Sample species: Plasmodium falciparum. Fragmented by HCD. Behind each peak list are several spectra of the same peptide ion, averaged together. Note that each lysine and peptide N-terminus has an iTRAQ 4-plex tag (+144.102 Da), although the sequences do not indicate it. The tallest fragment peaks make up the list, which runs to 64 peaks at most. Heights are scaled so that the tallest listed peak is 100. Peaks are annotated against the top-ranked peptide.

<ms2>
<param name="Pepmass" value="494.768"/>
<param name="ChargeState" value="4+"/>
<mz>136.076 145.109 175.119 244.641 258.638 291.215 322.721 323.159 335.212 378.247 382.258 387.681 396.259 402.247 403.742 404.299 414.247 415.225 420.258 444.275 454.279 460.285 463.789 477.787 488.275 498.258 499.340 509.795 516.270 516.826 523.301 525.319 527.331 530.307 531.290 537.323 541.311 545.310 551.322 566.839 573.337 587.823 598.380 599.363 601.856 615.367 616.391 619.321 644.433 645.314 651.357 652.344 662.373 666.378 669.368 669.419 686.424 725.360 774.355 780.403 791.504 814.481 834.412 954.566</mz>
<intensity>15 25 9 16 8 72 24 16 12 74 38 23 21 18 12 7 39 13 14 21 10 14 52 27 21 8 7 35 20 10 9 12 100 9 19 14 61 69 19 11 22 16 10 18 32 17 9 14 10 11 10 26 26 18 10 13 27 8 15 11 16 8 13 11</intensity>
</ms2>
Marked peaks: [(175.119, "y1 +R"), (616.391, "y5"), (444.275, "y8++ +ATV"), (509.795, "y9++ +M"), (545.310, "y10++ +A"), (601.856, "y11++ +I"), (666.378, "y12++ +E"), (516.270, "b3 +FSH"), (258.638, "b3++"), (645.314, "b4 +E"), (323.159, "b4++"), (774.355, "b5 +E"), (387.681, "b5++"), (598.380, "y5-H2O"), (599.363, "y5-NH3"), (498.258, "b3-H2O"), (488.275, "a3"), (145.109, "whole tag")]
Assignment: FSHEEIAMATVTALRR [99%]
Modifications: only the fixed ones | Chemical formula: C83[13C]3H142N25[15N]O25S | Calculated mass: 1975.0431 Da | Matched intensity: 27% | Bond coverage: 8 of 15 | Order not fixed by the main ion series: F1-H3, A9-V11, T12-R15